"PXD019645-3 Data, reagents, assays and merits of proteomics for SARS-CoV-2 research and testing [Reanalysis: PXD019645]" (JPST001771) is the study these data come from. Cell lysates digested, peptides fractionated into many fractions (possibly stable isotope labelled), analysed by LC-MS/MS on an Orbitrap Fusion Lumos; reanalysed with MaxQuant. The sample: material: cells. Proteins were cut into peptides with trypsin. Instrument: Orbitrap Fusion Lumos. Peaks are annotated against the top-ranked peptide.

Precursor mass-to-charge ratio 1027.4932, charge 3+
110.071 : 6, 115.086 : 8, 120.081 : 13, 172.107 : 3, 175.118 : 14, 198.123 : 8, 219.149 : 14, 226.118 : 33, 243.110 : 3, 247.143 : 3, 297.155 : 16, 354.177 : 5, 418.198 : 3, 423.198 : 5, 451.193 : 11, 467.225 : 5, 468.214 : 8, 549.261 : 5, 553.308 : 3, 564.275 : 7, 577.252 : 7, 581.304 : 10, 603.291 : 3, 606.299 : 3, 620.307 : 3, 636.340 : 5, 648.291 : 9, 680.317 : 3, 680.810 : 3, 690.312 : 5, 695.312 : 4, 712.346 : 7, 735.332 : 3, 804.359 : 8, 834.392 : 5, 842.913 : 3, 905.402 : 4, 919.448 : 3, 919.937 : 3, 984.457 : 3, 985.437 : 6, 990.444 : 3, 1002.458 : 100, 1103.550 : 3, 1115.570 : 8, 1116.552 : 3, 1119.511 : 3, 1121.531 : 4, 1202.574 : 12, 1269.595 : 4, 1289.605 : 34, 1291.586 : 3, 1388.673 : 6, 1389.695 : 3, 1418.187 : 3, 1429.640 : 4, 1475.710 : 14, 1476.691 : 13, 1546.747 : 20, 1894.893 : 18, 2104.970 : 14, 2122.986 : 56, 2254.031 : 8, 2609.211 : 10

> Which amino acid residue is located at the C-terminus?
That is arginine (R).

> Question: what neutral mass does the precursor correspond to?
From (m/z − 1.00728) × 3 we get 3079.458 Da.

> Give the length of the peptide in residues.
Number of residues: 30.

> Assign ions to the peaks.
175.12 y1; 690.31 y6; 804.36 y7; 905.40 y8; 1002.46 y9; 1202.57 y11; 1289.61 y12; 1388.67 y13; 1475.71 y14; 1546.75 y15; 919.45 y18 2+; 1894.89 y19; 2122.99 y21; 2254.03 y22; 1269.60 y25 2+; 2609.21 y26; 247.14 b2; 985.44 y9-NH3; 2104.97 y21-H2O; 219.15 a2; 198.12 int(PQ-CO); 226.12 int(PQ); 243.11 int(AGN); 297.16 int(PQA); 354.18 int(PQAG); 577.25 int(PMGPGH); 581.30 int(PQAGNL); 110.07 immonium H; 120.08 immonium F

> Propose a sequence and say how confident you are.
VFPQAGNLMPMGPGHASVSSLPTNSGQQDR
Conf.: 99%